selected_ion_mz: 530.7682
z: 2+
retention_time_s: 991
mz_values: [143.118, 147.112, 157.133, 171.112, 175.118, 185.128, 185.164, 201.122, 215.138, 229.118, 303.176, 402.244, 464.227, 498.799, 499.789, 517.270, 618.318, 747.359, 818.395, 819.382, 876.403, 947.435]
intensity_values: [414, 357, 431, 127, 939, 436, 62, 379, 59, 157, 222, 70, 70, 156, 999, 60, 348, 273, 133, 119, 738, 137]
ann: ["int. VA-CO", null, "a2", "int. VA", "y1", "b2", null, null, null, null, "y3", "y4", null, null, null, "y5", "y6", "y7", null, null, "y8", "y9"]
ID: LAEQ[Deamidated]TDVAGR
Posterior probability: 0.99
Elemental formula: C43H73N13O18
Neutral mass: 1059.522 Da

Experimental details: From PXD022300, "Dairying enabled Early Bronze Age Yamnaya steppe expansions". Recorded for this sample: organism: Homo sapiens; material: dental calculus (ancient). Peptides were produced with trypsin as the protease. Data were collected on Q Exactive HF.